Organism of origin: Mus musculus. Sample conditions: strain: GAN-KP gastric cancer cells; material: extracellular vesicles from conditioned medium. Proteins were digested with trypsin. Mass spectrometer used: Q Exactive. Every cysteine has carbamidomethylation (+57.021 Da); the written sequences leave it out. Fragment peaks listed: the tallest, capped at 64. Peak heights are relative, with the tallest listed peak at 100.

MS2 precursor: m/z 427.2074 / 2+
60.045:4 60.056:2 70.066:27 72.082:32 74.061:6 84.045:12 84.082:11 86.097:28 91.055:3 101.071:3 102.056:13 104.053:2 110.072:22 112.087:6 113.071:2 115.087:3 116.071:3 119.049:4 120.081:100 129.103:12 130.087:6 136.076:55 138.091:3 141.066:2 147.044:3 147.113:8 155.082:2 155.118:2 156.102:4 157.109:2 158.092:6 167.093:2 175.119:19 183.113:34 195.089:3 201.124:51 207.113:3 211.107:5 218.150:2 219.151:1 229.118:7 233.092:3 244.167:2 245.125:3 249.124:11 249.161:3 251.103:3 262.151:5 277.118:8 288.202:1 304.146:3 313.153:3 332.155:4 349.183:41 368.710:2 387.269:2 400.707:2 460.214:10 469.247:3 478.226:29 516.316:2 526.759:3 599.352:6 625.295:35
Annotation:
y1 +R	175.12
y2 +S	262.15
y3 +S	349.18
y4 +E	478.23
y5 +F	625.30
y5^2	313.15
b2 +EV	229.12
y1-H2O	157.11
y1-NH3	158.09
y2-NH3	245.13
y3-NH3	332.16
y4-H2O	460.21
y5-H2O^2	304.15
b2-H2O	211.11
a1	102.06
a2	201.12
internal FE-CO	249.12
internal FE	277.12
S immonium	60.05
V immonium	72.08
E-H2O immonium	84.05
R-NH3 immonium	112.09
F immonium	120.08
Peptide: EVFESSR
Reliability: 0.99
Lower-ranked matches: none close
Formula: C36H56N10O14
Calculated monoisotopic mass: 852.3977 Da
Explained intensity: 59%
Protein: UDP-glucose:glycoprotein glucosyltransferase 1 (Uggt1, Q6P5E4)
Position in protein: 863-869
Taxon: Mus musculus
Precursor neutral mass: 852.400 Da